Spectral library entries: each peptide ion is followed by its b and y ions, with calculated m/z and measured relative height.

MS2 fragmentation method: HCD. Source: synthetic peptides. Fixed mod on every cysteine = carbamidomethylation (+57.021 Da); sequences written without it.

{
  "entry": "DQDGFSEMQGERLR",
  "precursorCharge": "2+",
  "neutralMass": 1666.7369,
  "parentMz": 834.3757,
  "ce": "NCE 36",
  "peakList": [[175.119,25,"y1"],[244.093,15,"b2"],[288.203,7,"y2"],[359.120,6,"b3"],[416.141,7,"b4"],[444.304,7,"y3"],[445.237,12,"y7^2"],[553.275,6,"y9^2"],[626.809,2,"y10^2"],[630.368,5,"y5"],[655.320,100,"y11^2"],[712.833,3,"y12^2"],[776.862,39,"y13^2"],[889.467,3,"y7"],[1105.542,3,"y9"]]
}

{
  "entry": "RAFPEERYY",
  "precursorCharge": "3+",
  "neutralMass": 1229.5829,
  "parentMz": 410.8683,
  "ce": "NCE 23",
  "peakList": [[182.081,21,"y1"],[228.146,11,"b2"],[236.637,4,"b4^2"],[301.158,2,"b5^2"],[375.214,100,"b3"],[428.695,27,"y6^2"],[443.730,8,"b7^2"],[501.246,8,"y3"],[525.262,9,"b8^2"],[601.309,6,"b5"],[630.288,42,"y4"],[759.331,20,"y5"],[856.384,4,"y6"]]
}

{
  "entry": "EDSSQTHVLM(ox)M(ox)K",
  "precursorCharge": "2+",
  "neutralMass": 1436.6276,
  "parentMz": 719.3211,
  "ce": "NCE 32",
  "peakList": [[147.113,39,"y1"],[245.077,57,"b2"],[294.148,78,"y2"],[332.109,22,"b3"],[395.701,6,"y6^2"],[419.141,10,"b4"],[441.184,67,"y3"],[446.225,6,"y7^2"],[510.254,8,"y8^2"],[547.199,10,"b5"],[553.770,24,"y9^2"],[554.268,100,"y4"],[572.751,6,"b10^2"],[597.286,100,"y10^2"],[648.247,14,"b6"],[653.336,51,"y5"],[654.800,27,"y11^2"],[785.306,55,"b7"],[790.395,61,"y6"],[884.374,69,"b8"],[891.443,51,"y7"],[997.458,53,"b9"],[1019.501,10,"y8"],[1106.533,8,"y9"],[1144.494,22,"b10"],[1193.565,10,"y10"],[1291.529,6,"b11"]]
}

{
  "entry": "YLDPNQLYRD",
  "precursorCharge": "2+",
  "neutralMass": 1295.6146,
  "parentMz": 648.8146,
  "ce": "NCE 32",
  "peakList": [[277.155,14,"b2"],[290.146,6,"y2"],[392.182,11,"b3"],[453.227,26,"y7^2"],[510.741,3,"y8^2"],[566.293,11,"y4"],[694.352,9,"y5"],[808.395,11,"y6"],[905.448,100,"y7"],[1020.474,39,"y8"],[1133.559,4,"y9"]]
}